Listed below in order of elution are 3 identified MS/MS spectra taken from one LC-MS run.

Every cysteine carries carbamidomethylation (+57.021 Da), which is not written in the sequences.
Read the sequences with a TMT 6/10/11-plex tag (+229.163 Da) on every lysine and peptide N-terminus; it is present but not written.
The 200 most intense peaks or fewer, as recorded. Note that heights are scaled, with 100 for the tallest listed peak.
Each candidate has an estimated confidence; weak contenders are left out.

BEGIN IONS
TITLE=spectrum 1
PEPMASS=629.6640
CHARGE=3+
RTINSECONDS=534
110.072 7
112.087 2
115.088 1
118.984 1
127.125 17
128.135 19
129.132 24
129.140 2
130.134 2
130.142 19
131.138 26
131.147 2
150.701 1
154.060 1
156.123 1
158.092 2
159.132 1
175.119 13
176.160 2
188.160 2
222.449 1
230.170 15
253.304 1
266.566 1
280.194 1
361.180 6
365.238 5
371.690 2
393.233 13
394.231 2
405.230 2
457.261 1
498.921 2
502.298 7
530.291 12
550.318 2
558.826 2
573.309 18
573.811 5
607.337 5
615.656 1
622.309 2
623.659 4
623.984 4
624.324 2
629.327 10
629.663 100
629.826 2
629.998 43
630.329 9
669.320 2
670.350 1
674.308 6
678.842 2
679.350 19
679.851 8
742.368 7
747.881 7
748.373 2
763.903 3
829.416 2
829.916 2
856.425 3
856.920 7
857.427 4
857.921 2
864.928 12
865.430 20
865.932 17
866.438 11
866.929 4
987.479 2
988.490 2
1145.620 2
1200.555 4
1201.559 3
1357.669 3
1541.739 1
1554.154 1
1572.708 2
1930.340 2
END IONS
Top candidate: YHPDKNPSEGER, secure
Theoretical neutral mass: 1885.9688 Da
Intensity explained: 76%
Bonds covered: 7 of 11
Observed mass: 1885.970 Da
Fragment ions: imm. H at 110.072 | imm. R-NH3 at 112.087 | tag reporter at 127.125 | tag reporter at 128.135 | tag reporter at 129.132 | tag reporter at 129.140 | tag reporter at 130.134 | tag reporter at 130.142 | tag reporter at 131.138 | tag reporter at 131.147 | y1-NH3 at 158.092 | y1 at 175.119 | cleaved tag at 230.170 | y3 at 361.180 | a1 at 365.238 | b4++ at 371.690 | b1 at 393.233 | y11+++ at 498.921 | a2 at 502.298 | b2 at 530.291 | b5++ at 550.318 | y8++ at 573.309 | y8++ isotope at 573.811 | b6++ at 607.337 | y9-NH3++ at 622.309 | p-H2O+++ at 623.659 | p-NH3+++ at 623.984 | p-NH3+++ isotope at 624.324 | p+++ at 629.663 | p+++ isotope at 629.998 | p+++ 2nd isotope at 630.329 | y10-H2O++ at 670.350 | y6 at 674.308 | y10++ at 679.350 | y10++ isotope at 679.851 | b4 at 742.368 | y11++ at 747.881 | b9++ at 763.903 | y8 at 1145.620 | y10 at 1357.669

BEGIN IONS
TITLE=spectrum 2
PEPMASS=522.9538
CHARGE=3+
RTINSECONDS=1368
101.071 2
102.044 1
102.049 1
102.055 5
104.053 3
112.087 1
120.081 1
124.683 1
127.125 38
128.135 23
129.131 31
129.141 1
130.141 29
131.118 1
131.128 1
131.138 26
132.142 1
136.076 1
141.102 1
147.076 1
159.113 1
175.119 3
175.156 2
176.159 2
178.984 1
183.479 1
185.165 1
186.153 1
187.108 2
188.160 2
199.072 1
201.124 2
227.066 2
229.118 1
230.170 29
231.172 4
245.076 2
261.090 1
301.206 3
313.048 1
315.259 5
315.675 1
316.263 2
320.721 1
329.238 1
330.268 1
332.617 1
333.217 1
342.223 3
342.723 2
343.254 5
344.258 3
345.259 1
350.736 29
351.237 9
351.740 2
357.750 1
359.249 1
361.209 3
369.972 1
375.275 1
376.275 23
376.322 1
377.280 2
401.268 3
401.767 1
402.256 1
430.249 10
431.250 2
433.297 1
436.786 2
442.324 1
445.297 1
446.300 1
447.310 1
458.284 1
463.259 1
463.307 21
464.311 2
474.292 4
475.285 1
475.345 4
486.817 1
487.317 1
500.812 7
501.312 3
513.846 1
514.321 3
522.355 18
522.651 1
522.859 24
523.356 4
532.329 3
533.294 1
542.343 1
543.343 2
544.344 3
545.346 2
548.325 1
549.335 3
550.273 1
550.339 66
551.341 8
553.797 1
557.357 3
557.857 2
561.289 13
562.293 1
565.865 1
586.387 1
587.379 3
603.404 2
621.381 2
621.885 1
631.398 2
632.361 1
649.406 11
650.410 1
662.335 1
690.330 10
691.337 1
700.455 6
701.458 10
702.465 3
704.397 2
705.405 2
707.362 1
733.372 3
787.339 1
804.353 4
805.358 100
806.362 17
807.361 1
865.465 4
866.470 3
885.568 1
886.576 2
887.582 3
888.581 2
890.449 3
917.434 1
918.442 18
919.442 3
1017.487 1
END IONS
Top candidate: AEMEDLVSSK, secure
Theoretical neutral mass: 1565.8377 Da
Intensity explained: 67%
Bonds covered: 9 of 9
Observed mass: 1565.840 Da
Fragment ions: imm. E at 102.055 | imm. M at 104.053 | tag reporter at 127.125 | tag reporter at 128.135 | tag reporter at 129.131 | tag reporter at 129.141 | tag reporter at 130.141 | tag reporter at 131.138 | tag reporter isotope at 132.142 | int. VS-CO at 159.113 | int. VS at 187.108 | int. DL-CO at 201.124 | int. ED-H2O at 227.066 | int. DL at 229.118 | cleaved tag at 230.170 | cleaved tag isotope at 231.172 | int. ED at 245.076 | int. EM at 261.090 | b1 at 301.206 | y1-NH3 at 359.249 | y1 at 376.275 | y1 isotope at 377.280 | a2 at 402.256 | b2 at 430.249 | b2 isotope at 431.250 | y2-H2O at 445.297 | y2 at 463.307 | y2 isotope at 464.311 | y3-H2O at 532.329 | a3 at 533.294 | y3 at 550.339 | y3 isotope at 551.341 | b3 at 561.289 | b3 isotope at 562.293 | y4-H2O at 631.398 | y4 at 649.406 | y4 isotope at 650.410 | a4 at 662.335 | b4 at 690.330 | b4 isotope at 691.337 | b5 at 805.358 | b5 isotope at 806.362 | b5 2nd isotope at 807.361 | a6 at 890.449 | b6 at 918.442 | b6 isotope at 919.442

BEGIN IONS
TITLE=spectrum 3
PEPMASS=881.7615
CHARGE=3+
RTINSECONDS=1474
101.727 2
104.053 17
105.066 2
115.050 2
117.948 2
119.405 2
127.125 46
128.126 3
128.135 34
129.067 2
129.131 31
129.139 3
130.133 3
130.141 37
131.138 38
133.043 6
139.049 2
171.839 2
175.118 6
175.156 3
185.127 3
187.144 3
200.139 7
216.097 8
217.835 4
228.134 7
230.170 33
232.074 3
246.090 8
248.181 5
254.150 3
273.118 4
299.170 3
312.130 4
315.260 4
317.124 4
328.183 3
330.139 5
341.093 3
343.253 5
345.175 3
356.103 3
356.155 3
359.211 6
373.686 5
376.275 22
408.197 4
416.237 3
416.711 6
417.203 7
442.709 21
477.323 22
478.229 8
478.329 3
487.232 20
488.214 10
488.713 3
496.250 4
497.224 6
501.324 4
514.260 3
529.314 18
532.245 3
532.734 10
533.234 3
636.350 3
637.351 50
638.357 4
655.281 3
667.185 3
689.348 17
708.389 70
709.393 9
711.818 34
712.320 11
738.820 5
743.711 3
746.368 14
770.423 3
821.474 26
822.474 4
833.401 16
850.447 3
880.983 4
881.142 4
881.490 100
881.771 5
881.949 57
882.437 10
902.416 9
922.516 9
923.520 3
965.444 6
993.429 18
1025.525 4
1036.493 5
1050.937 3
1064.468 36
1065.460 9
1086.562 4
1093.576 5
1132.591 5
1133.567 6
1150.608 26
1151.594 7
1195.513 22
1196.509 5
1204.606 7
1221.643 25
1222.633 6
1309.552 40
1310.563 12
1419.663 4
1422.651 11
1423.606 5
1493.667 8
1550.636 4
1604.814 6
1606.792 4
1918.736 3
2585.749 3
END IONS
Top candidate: EGICGSCAMNIAGGNTLACTK, secure
Theoretical neutral mass: 2642.2690 Da
Intensity explained: 62%
Bonds covered: 19 of 20
Observed mass: 2642.263 Da
Fragment ions: imm. M at 104.053 | int. GG at 115.050 | tag reporter at 127.125 | tag reporter at 128.126 | tag reporter at 128.135 | int. AG at 129.067 | tag reporter at 129.131 | tag reporter at 129.139 | tag reporter at 130.133 | tag reporter at 130.141 | tag reporter at 131.138 | imm. C(cam) at 133.043 | int. IA at 185.127 | int. NI-CO at 200.139 | int. NT at 216.097 | int. NI at 228.134 | cleaved tag at 230.170 | int. CA at 232.074 | int. MN at 246.090 | int. GNT at 273.118 | int. NIA at 299.170 | int. AMN at 317.124 | int. GGNT at 330.139 | b1 at 359.211 | y1 at 376.275 | b2 at 416.237 | y2 at 477.323 | y2 isotope at 478.329 | a3 at 501.324 | b3 at 529.314 | y3 at 637.351 | y3 isotope at 638.357 | b4 at 689.348 | y4 at 708.389 | y4 isotope at 709.393 | b5 at 746.368 | y5 at 821.474 | y5 isotope at 822.474 | b6 at 833.401 | y6 at 922.516 | y6 isotope at 923.520 | b7 at 993.429 | b8 at 1064.468 | y8 at 1093.576 | y9-H2O at 1132.591 | y9-NH3 at 1133.567 | y9 at 1150.608 | b9 at 1195.513 | b9 isotope at 1196.509 | y10-NH3 at 1204.606 | y10 at 1221.643 | b10 at 1309.552 | b10 isotope at 1310.563 | b11 at 1422.651 | b12 at 1493.667

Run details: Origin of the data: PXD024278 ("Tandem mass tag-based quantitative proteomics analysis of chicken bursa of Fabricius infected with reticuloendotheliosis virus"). Sample: Gallus gallus. Bursa ground in liquid nitrogen, TCA/acetone precipitation, SDS lysis, trypsin digestion, TMT labelling and pooling, high-pH reversed-phase fractionation into 6 fractions; nanoLC (EASY-nLC 1000) Q Exactive Plus DDA. Conditions of this sample: strain: specific-pathogen-free chicken; material: bursa of Fabricius; fraction: 5. Digested with trypsin. MS2 spectra: HCD, acquired on Q Exactive Plus.